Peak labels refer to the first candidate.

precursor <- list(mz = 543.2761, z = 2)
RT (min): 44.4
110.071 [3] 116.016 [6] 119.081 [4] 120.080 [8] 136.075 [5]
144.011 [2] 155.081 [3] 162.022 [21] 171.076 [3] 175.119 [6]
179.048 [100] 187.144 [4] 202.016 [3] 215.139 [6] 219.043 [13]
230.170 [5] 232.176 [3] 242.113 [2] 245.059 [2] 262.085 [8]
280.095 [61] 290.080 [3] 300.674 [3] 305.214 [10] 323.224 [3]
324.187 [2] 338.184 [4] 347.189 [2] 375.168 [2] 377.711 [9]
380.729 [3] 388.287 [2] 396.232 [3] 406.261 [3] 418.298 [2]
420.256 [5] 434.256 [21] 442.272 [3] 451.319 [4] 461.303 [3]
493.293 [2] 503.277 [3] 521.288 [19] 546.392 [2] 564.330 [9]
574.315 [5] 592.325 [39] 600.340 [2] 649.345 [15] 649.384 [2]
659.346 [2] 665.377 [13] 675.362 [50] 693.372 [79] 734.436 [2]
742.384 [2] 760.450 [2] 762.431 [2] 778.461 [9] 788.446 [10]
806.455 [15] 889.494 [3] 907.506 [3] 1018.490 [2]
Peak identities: 179.048: y1 | 187.144: internal TI-CO | 215.139: internal TI | 262.085: y2-H2O | 280.095: y2 | 305.214: whole tag | 375.168: y3-H2O | 406.261: a1 | 434.256: b1 | 493.293: a2 | 503.277: b2-H2O | 521.288: b2 | 564.330: a3 | 574.315: b3-H2O | 592.325: b3 | 665.377: a4 | 675.362: b4-H2O | 693.372: b4 | 778.461: a5 | 788.446: b5-H2O | 806.455: b5 | 889.494: b6-H2O | 907.506: b6
Possible sequences:
- (+304.21)-ESATITC(+57.02): 0.99
PTMs: a TMTpro tag on the N-terminus and carbamidomethylation on C7 | Molecular formula: C38[13C]7H77N9[15N]2O17S | Share of listed intensity explained: 74% | Bonds covered: 6 of 6 | Measured neutral mass: 1084.538 Da | Order not fixed by the main ion series: none

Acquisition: Material from Homo sapiens was analysed. Proteolysis: trypsin. MS instrument: Orbitrap Exploris 480 | fragmentation: HCD.